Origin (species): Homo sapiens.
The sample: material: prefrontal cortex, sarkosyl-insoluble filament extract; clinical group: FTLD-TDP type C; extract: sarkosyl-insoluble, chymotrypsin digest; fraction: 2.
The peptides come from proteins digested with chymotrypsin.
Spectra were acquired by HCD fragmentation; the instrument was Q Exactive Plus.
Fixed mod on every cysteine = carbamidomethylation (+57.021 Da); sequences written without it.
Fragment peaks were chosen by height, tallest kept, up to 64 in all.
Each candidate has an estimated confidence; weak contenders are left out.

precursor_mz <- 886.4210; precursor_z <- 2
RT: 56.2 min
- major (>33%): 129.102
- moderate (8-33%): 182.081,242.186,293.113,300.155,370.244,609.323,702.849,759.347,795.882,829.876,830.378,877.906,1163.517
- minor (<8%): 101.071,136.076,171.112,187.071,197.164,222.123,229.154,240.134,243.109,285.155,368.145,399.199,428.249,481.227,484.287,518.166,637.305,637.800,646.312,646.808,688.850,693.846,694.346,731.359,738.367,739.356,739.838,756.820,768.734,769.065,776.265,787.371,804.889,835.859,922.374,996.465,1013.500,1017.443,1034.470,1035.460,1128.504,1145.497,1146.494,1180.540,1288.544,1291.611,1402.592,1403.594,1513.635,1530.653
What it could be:
- IKQNCDQFEKLGEY (0.99)
Modifications: only the fixed ones
Intensity explained: 65%
Bond coverage: 11 of 13
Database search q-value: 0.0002
Taxon: Bos taurus
Measured neutral mass: 1770.827 Da
What each peak is:
* 182.08 = y(1)
* 368.15 = y(3)
* 481.23 = y(4)
* 609.32 = y(5)
* 738.37 = y(6)
* 1013.50 = y(8)
* 1288.54 = y(10)
* 1402.59 = y(11)
* 1530.65 = y(12)
* 829.88 = y(13)++
* 242.19 = b(2)
* 370.24 = b(3)
* 484.29 = b(4)
* 759.35 = b(6)
* 1034.47 = b(8)
* 1163.52 = b(9)
* 1291.61 = b(10)
* 646.31 = b(10)++
* 702.85 = b(11)++
* 731.36 = b(12)++
* 795.88 = b(13)++
* 293.11 = y(2)-H2O
* 996.47 = y(8)-NH3
* 1513.64 = y(12)-NH3
* 756.82 = y(12)-H2O++
* 1017.44 = b(8)-NH3
* 1145.50 = b(9)-H2O
* 1146.49 = b(9)-NH3
* 637.31 = b(10)-H2O++
* 637.80 = b(10)-NH3++
* 693.85 = b(11)-H2O++
* 787.37 = b(13)-NH3++
* 877.91 = p-NH3++
* 171.11 = int LG
* 187.07 = int GE
* 243.11 = int QN
* 300.16 = int LGE
* 428.25 = int EKLG
* 518.17 = int QNCD
* 101.07 = imm Q
* 136.08 = imm Y
* 646.81 = b(10)++ 13C
* 694.35 = b(11)-H2O++ 13C
* 830.38 = y(13)++ 13C
* 1403.59 = y(11) 13C